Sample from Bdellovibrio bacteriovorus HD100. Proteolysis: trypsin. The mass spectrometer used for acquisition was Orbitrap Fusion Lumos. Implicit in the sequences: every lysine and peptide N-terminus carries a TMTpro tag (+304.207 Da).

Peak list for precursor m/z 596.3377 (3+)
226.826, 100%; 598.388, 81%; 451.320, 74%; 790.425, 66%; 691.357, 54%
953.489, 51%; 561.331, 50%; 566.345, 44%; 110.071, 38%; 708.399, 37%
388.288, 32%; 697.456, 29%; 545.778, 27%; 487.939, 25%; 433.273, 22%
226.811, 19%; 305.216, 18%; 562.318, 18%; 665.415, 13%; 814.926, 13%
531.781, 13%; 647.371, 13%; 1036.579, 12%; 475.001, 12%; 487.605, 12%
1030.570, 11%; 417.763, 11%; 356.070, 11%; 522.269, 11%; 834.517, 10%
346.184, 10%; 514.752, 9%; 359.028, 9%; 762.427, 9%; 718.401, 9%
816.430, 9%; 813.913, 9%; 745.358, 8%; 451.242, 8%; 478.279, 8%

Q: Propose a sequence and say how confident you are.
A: QEEVYHVFK
Estimated confidence: 99%
Alternatives: none close

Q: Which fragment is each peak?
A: 598.388: y2 | 451.320: y1 | 790.425: b4 | 691.357: b3 | 953.489: b5 | 110.071: Imm-H | 697.456: y3 | 545.778: b6^2 | 433.273: b1 | 305.216: intact tag | 562.318: b2 | 417.763: y4^2 | 834.517: y4 | 762.427: a4

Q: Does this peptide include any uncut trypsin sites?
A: No missed cleavages.

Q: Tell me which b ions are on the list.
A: b1, b2, b3, b4, b5 and b6.